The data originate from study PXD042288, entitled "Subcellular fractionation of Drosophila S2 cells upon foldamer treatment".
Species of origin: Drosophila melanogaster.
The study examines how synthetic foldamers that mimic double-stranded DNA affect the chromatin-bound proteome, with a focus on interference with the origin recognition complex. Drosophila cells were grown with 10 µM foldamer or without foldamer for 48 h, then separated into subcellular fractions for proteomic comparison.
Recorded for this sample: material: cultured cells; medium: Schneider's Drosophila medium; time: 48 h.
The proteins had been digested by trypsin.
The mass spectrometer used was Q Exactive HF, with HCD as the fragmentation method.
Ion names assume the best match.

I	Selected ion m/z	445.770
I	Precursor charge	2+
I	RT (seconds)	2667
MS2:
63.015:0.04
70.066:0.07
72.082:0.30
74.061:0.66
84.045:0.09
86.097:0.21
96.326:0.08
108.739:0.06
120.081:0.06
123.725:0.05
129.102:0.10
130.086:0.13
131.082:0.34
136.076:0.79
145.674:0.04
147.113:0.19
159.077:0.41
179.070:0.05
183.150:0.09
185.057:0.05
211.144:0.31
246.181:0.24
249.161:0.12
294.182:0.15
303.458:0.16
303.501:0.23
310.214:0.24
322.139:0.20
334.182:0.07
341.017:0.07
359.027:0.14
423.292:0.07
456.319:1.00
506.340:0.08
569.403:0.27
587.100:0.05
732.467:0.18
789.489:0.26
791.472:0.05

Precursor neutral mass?
The expression (m/z − 1.00728) × 2 evaluates to 889.525 Da.

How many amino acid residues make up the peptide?
A total of 8 residues.

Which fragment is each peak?
y1 = 147.113; y2 = 246.181; y4 = 456.319; y5 = 569.403; y6 = 732.467; y7 = 789.489; b2 = 159.077; b3 = 322.139; y1-H2O = 129.102; y1-NH3 = 130.086; a1 = 74.061; a2 = 131.082; int LP-CO = 183.150; int LP = 211.144; int PLV = 310.214; immonium P = 70.066; immonium V = 72.082; immonium L/I = 86.097; immonium Y = 136.076

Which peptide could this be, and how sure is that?
TGYLPLVK (99%)

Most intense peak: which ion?
m/z 456.319: y4, the last 4 residues (PLVK), charge 1+.

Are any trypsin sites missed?
None present.